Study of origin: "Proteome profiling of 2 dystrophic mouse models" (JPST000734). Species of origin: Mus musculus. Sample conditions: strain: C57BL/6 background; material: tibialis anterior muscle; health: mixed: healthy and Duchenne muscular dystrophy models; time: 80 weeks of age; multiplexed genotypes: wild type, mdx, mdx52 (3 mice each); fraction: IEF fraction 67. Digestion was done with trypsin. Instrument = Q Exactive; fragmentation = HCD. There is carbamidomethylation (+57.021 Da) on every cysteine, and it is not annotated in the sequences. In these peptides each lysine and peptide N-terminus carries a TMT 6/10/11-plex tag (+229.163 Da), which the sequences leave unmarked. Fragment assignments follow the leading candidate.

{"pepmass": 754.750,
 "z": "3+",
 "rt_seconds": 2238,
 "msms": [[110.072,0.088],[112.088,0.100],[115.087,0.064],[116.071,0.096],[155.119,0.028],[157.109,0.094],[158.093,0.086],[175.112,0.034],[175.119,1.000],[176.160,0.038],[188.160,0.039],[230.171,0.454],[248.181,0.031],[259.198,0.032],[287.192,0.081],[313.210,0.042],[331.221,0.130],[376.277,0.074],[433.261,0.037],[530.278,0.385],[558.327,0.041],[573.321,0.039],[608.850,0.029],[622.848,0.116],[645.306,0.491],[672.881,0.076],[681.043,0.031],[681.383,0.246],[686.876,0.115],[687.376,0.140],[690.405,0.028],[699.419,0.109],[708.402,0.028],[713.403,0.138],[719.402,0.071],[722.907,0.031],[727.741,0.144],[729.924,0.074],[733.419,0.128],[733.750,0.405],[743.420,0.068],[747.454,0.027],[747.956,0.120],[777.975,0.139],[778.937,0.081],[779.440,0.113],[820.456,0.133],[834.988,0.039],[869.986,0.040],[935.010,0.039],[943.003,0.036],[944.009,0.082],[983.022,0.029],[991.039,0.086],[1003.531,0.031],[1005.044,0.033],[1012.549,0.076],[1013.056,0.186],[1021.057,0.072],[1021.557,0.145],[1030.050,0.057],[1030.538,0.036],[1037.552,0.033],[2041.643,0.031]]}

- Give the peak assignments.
  imm. R-NH3 at 112.088, y1-H2O at 157.109, y1-NH3 at 158.093, y1 at 175.119, whole tag at 230.171, a1 at 259.198, b1 at 287.192, y2-H2O at 313.210, y2 at 331.221, b3 at 530.278, b6++ at 558.327, b7++ at 622.848, b4 at 645.306, b8++ at 686.876, b8++ isotope at 687.376, y6-CH4SO at 713.403, p-CH4SO+++ at 733.419, b9++ at 743.420, b10++ at 778.937, b10++ isotope at 779.440

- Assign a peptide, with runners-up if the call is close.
  GQDDLKEQLAM(+15.99)VERR
Match confidence: confident, 99%

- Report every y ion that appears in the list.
  y1 and y2.

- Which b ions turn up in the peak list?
  b1, b3, b4, b6, b7, b8, b9 and b10.

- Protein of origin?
  Myosin-4 (Myh4, Q5SX39), residues 1667 to 1681.

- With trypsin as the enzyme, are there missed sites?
  Missed sites: 2, after K6 and R14.